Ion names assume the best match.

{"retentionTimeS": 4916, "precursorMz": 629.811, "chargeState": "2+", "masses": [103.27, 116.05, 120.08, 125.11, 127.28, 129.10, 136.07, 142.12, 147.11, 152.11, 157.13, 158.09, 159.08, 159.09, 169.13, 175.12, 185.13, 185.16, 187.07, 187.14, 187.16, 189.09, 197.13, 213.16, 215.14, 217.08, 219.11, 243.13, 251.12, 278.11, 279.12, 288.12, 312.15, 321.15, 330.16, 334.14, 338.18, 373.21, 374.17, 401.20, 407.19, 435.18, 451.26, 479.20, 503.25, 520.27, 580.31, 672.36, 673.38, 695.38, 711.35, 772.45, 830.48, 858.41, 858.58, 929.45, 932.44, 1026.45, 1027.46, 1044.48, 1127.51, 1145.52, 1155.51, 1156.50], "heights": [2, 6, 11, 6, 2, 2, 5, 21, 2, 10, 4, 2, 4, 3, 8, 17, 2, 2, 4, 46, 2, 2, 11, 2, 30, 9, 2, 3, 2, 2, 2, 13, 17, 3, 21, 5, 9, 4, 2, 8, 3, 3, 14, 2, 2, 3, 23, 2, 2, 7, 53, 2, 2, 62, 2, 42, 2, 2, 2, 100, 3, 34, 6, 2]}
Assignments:
- 120.08: immonium F
- 136.07: immonium Y
- 158.09: y1-NH3
- 159.08: int(DA-CO)
- 175.12: y1
- 187.07: int(DA)
- 187.14: a2
- 189.09: int(TD-CO)
- 197.13: b2-H2O
- 215.14: b2
- 217.08: int(TD)
- 219.11: int(AF)
- 243.13: int(EL)
- 251.12: int(FM-CO)
- 279.12: int(FM)
- 288.12: int(TDA)
- 312.15: b3-H2O
- 321.15: y2-NH3
- 330.16: b3
- 334.14: int(DAF)
- 338.18: y2
- 373.21: a4
- 374.17: int(MEL)
- 401.20: b4
- 435.18: int(TDAF)
- 451.26: y3
- 479.20: int(AFME)
- 580.31: y4
- 711.35: y5
- 858.41: y6
- 929.45: y7
- 1027.46: y8-NH3
- 1044.48: y8
- 1127.51: y9-H2O
- 1145.52: y9
Candidate sequences:
- LTDAFMELYR (prob. 99%)
Modifications: none
Chemical formula: C57H87N13O17S
Share of listed intensity explained: 84%
Cleavages seen: 9 of 9
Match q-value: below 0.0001

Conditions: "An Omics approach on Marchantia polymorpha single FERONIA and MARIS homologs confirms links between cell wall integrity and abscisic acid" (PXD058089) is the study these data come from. Species sampled: Marchantia polymorpha. Sample conditions: run type: fraction series; material: thallus with rhizoids; pooled conditions: Tak-1, Tak-2, Mpfer-1, Mpmri-1; extract: strong cation exchange fractionation; fraction: SCX fraction 8. The enzyme used for digestion was trypsin. Acquisition: HCD on Q Exactive Plus.